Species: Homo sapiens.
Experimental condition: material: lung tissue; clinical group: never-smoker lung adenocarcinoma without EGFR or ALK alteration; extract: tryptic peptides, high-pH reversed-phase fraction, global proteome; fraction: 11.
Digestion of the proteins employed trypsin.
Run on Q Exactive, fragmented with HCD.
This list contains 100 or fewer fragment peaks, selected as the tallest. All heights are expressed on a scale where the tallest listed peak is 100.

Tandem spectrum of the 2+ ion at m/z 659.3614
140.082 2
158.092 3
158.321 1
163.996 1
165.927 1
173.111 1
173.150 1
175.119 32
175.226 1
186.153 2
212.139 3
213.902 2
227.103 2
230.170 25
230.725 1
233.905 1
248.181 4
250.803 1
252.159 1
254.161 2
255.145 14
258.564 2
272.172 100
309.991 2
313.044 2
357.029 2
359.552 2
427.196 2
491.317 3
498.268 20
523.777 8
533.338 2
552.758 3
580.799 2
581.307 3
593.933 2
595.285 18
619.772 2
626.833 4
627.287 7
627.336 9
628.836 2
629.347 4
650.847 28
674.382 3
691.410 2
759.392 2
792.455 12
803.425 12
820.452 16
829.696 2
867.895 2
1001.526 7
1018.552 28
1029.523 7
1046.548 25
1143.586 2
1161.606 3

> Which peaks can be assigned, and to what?
158.092 y1-NH3, 175.119 y1, 227.103 int. EP, 230.170 whole tag, 254.161 y2-H2O, 255.145 y2-NH3, 272.172 y2, 498.268 y4, 523.777 b7^2+, 533.338 b2, 650.847 parent-NH3^2+, 674.382 b4-NH3, 691.410 b4, 792.455 a5, 803.425 b5-NH3, 820.452 b5, 1018.552 a7, 1029.523 b7-NH3, 1046.548 b7

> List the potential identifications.
(+229.16)-FRGTEPEPR, strong

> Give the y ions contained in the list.
y1, y2 and y4.